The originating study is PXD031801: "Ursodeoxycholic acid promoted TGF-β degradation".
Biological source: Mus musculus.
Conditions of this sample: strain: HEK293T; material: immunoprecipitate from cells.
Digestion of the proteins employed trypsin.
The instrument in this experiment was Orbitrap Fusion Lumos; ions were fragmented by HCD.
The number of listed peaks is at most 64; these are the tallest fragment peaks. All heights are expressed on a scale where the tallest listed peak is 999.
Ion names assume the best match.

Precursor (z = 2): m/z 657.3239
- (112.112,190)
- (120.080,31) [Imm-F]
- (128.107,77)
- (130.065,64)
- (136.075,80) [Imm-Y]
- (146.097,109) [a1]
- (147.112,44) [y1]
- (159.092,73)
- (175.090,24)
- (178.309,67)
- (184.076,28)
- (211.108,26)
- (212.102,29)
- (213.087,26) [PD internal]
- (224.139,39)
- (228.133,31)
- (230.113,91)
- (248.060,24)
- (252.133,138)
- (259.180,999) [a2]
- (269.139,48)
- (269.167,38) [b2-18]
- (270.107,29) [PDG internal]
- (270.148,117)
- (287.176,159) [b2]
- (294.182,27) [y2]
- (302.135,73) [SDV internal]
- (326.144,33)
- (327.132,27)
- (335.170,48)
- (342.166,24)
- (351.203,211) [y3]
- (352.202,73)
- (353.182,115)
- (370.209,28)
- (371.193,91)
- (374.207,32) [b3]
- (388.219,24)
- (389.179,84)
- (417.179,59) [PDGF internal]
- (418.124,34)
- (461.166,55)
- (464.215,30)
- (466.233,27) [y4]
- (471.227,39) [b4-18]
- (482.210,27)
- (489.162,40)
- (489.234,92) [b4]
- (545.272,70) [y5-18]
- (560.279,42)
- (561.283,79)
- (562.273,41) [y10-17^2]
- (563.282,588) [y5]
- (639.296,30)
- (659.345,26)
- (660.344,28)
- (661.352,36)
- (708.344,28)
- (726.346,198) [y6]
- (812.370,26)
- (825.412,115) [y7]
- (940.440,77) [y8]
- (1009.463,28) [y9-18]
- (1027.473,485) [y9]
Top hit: (+26)-FLSDVYPDGFK 0.75; another sequence or form 0.25
Observed mass: 1312.633 Da